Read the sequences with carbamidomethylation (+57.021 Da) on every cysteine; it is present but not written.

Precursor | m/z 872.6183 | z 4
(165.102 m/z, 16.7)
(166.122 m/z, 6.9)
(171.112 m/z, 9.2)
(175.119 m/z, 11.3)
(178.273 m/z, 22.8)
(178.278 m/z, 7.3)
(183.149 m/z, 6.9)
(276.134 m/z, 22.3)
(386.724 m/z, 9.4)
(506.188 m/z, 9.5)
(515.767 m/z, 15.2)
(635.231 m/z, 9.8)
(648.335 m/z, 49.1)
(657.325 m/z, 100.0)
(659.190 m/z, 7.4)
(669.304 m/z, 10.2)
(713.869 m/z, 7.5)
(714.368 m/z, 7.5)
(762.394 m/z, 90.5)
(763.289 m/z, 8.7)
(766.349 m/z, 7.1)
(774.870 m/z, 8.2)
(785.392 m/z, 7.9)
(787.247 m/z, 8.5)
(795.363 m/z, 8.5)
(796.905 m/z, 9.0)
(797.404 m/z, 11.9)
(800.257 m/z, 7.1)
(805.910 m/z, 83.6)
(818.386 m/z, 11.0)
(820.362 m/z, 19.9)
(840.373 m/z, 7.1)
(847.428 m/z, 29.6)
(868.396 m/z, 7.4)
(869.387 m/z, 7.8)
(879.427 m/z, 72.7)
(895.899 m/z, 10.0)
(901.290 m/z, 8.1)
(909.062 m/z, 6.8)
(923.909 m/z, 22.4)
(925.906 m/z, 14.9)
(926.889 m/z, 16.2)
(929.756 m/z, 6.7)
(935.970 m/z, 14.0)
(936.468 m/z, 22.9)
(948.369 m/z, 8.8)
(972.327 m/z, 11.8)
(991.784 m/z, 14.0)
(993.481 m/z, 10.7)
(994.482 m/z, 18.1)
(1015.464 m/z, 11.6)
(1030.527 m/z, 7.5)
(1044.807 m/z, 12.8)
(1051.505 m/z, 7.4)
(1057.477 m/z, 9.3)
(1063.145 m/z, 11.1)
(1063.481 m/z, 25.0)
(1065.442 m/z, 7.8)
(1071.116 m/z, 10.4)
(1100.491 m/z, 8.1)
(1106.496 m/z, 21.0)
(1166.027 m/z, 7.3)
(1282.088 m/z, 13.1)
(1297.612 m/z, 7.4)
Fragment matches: 175.119 [y(1)]; 276.134 [b(2)]; 386.724 [y(6)(2+)]; 506.188 [b(4)]; 515.767 [y(8)(2+)]; 657.325 [y(11)(2+)]; 659.190 [b(5)]; 713.869 [y(12)(2+)]; 714.368 [y(12)(2+) iso1]; 762.394 [y(13)(2+)]; 787.247 [b(6)]; 796.905 [y(14)-H2O(2+)]; 797.404 [y(14)-NH3(2+)]; 805.910 [y(14)(2+)]; 847.428 [y(15)-CH4SO(2+)]; 879.427 [y(15)(2+)]; 901.290 [b(7)]; 935.970 [y(16)(2+)]; 936.468 [y(16)(2+) iso1]; 972.327 [b(8)]; 993.481 [y(17)(2+)]; 1030.527 [y(8)]
Top hit: FQDDEQNAGEDDNDIM[+15.9949]SPLPADEEAELQRR, carrying an aluminium ion in place of three protons (+23.958 Da) at an undetermined site
Probability correct: 90%
From protein: DNA replication licensing factor MCM3 (MCM3, P24279)
Protein positions: 808-837
Measured neutral mass: 3486.444 Da

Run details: The sample is from Saccharomyces cerevisiae. Experimental condition: run type: fraction series; material: purified MCM2-7 double hexamer-Sld3/Sld7 protein complex; treatment: BS3 crosslinking; dose: 5 mM BS3; extract: tryptic peptides, size exclusion enriched crosslinked peptides; fraction: SEC fraction 7. Proteolysis: trypsin. Instrument used: Orbitrap Fusion Lumos.